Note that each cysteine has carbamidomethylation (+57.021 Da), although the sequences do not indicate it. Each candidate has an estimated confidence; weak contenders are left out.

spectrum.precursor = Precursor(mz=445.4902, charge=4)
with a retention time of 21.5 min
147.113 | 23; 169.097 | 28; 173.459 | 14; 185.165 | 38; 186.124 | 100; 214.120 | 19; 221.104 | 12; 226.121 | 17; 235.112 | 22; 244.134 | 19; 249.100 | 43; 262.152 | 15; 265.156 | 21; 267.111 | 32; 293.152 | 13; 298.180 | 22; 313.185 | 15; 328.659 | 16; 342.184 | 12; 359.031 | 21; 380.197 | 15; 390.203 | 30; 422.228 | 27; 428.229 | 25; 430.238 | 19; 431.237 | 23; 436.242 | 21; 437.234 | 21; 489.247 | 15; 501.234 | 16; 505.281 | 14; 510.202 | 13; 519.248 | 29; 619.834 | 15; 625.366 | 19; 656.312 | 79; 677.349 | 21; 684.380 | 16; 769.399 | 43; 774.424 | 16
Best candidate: NVIVDKNNIIHENEK
Estimated confidence: secure
PTMs: none; Elemental formula: C76H127N23O26; Monoisotopic mass: 1777.9323 Da; Precursor mass error: -0.3 ppm; Share of listed intensity explained: 55%; Backbone bonds with an ion: 8 of 14; Neutral mass: 1777.932 Da
Peak identities: 147.113 y1 +K; 390.203 y3 +NE; 519.248 y4 +E; 656.312 y5 +H; 328.659 y5++; 769.399 y6 +I; 619.834 y10++; 677.349 y11++ +D; 214.120 b2 +NV; 501.234 y4-H2O; 774.424 y13-H2O++; 186.124 a2; 244.134 DK internal; 249.100 HE-H2O internal; 267.111 HE internal; 342.184 NNI internal; 380.197 IHE internal; 510.202 HENE internal

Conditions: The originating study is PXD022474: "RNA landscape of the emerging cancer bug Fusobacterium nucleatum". Species: Fusobacterium nucleatum subsp. nucleatum ATCC 23726. Sample conditions: strain: ATCC 23726. Digestion of the proteins employed trypsin. Acquisition: HCD on Orbitrap Fusion.